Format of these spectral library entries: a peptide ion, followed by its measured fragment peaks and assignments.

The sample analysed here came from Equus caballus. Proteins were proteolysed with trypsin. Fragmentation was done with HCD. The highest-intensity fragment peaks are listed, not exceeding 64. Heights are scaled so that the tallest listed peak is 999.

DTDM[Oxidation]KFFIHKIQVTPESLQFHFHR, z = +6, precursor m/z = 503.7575
BEGIN PEAKS
144.066  460
158.093  99 y1-NH3
171.077  172
173.128  430 internal-VT-CO
175.119  962 y1
182.045  114
183.113  134 internal-VT-H2O
187.144  85
189.087  569 a2
199.072  307 b2-H2O
199.108  384 internal-TP
201.124  209 internal-VT
217.082  274 b2
227.103  364 internal-PE
230.130  161 y3(2+)
231.113  118
242.150  247 internal-IQ
251.149  153 internal-IH
252.145  89
257.140  148 internal-FH-CO
258.124  98
263.070  108 internal-DM[Oxidation]
276.136  114 internal-M[Oxidation]K
285.134  400 internal-FH
295.148  140 y2-NH3
296.124  188 internal-PES-H2O
298.656  204 y4(2+)
299.062  85
312.179  552 y2
314.098  173 b3-H2O
314.135  283 internal-PES
329.182  89 internal-QVT
332.108  128 b3
368.173  85
372.190  188 y5(2+)
396.165  187
427.214  416 b10(3+)
427.709  670 y6-NH3(2+)
436.219  140 y6(2+)
442.275  90
459.246  999 y3
492.762  175 y7(2+)
527.276  114 y8-H2O(2+)
527.770  107
531.280  88
536.276  415 y8(2+)
543.240  83 b5-CH4SO
583.289  88
591.789  125 y9-H2O(2+)
592.300  98
596.306  788 y4
622.311  103
631.314  353
640.318  105
640.817  127 y10-NH3(2+)
649.325  258 y10(2+)
743.373  661 y5
811.416  89
854.404  161 y6-NH3
871.431  400 y6
901.378  93 b7
984.521  95 y7
1071.547  149 y8
1200.596  93 y9
END PEAKS
P(correct): 99%

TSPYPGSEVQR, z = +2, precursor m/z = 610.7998
BEGIN PEAKS
141.066  10
141.102  18
143.082  33
145.061  29 internal-GS
147.113  18
155.082  28 internal-PG
157.096  16 internal-SP-CO
158.093  10 y1-NH3
161.092  74 a2
169.097  20
171.077  25 b2-H2O
175.119  86 y1
185.092  21 internal-SP
187.144  60
189.087  35 b2
198.087  31
216.098  19
216.134  20
226.118  44
233.128  493 internal-PY-CO
242.114  11 internal-PGS
244.129  20
244.166  30
258.108  10
261.123  131 internal-PY
268.129  47 b3-H2O
287.171  11
307.129  21
315.203  22
353.145  10
371.156  35 internal-PGSE
377.696  20 y7-H2O(2+)
386.701  231 y7(2+)
402.245  39 y3
456.293  32
468.232  24 y8(2+)
470.219  21
544.278  19
570.337  23
596.309  10
601.302  21
615.315  14
618.323  35 y5
648.345  34
675.341  174 y6
733.402  54
742.387  18
742.885  21
754.382  17 y7-H2O
755.373  44 y7-NH3
772.395  999 y7
777.355  24
794.379  26
861.461  22
862.445  21
879.470  83
905.447  58
907.464  19
935.462  69 y8
976.491  10
1032.511  133 y9
1122.579  12
END PEAKS
P(correct): 99%

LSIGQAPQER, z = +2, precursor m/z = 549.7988
BEGIN PEAKS
158.093  104 y1-NH3
173.129  389 a2
175.119  645 y1
187.144  728
201.123  299 b2
215.137  117
226.120  132 internal-PQ
512.250  117 y4-NH3
529.277  679 y4
600.312  128 y5
707.011  100
785.391  999 y7
898.474  153 y8
END PEAKS
P(correct): 99%